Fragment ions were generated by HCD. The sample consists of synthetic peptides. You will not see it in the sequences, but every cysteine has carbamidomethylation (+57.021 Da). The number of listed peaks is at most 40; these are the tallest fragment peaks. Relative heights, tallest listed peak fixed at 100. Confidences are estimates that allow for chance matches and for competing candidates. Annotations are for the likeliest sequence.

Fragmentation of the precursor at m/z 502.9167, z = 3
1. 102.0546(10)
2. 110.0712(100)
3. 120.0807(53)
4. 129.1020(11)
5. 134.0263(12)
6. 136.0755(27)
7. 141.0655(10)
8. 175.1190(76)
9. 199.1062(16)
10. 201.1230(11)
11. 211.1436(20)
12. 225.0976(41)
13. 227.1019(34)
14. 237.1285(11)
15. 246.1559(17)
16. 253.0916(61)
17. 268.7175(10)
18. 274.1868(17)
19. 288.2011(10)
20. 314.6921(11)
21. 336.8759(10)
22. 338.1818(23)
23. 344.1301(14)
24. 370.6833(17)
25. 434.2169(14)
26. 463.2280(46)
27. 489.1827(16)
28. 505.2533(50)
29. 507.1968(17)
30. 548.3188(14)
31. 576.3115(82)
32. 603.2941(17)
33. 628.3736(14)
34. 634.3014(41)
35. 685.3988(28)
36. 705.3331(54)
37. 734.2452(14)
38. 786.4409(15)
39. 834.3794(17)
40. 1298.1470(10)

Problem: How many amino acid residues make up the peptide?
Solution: Peptide length = 13 residues.

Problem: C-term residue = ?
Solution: R = arginine.

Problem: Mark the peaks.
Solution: 110.0712 -> immonium H; 576.3115 -> b(5); 175.1190 -> y(1); 253.0916 -> b(2); 705.3331 -> y(6); 505.2533 -> y(4); 463.2280 -> b(4); 225.0976 -> a(2); 634.3014 -> y(5); 227.1019 -> internal-PE; 211.1436 -> internal-PL; 834.3794 -> y(7); 274.1868 -> y(2); 199.1062 -> internal-PE-CO; 434.2169 -> y(3); 548.3188 -> a(5); 102.0546 -> immonium E

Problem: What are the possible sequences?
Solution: DHPLLPEAEACVR, probability 99%